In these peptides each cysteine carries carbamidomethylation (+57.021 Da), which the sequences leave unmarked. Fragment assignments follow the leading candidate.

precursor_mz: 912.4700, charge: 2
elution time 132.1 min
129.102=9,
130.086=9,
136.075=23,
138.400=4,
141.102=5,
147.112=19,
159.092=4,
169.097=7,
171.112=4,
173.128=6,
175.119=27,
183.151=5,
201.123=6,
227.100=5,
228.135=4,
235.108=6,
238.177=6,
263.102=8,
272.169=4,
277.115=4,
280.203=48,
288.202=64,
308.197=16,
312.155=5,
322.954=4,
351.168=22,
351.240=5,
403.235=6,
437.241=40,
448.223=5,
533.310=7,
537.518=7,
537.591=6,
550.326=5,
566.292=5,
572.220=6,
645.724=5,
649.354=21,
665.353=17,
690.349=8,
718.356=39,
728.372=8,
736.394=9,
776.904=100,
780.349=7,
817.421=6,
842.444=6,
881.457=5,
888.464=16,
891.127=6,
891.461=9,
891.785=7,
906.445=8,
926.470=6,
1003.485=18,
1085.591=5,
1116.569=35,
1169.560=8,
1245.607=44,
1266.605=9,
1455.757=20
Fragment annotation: 175.119 y1 | 288.202 y2 | 403.235 y3 | 718.356 y5 | 817.421 y6 | 888.464 y7 | 1003.485 y8 | 1116.569 y9 | 1245.607 y10 | 1455.757 y12 | 728.372 y12++ | 776.904 y13++ | 351.168 b4-NH3 | 448.223 b5-NH3 | 690.349 b7-NH3 | 141.102 internal AP-CO | 169.097 internal AP | 171.112 internal AV | 308.197 internal PPI | 437.241 internal PPIE | 550.326 internal PPIEL | 665.353 internal PPIELD | 159.092 W immonium
Leading candidate: QAAPPIELDAVWEDIR as its M+1 isotope
Conf.: good, 85%
Lower-ranked matches: anything else [speculative, 15%]
PTMs: none
Formula: C82H127N21O26
Monoisotopic mass: 1821.9261 Da
Protein match: Pre-mRNA-processing factor 40 homolog A (PRPF40A, O75400)
Position in protein: 756-771
Taxon: Homo sapiens
Measured neutral mass: 1822.925 Da (M+1 peak)
Order not fixed by the main ion series: Q1-A3, P5-I6, W12-E13

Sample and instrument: The origin of the sample is Homo sapiens. Sample details: material: erythroid cells differentiated from umbilical cord blood; fraction: SCX fraction 1; method: label-free, Q Exactive. Protease for the digest: trypsin. Which fragmentation method? HCD.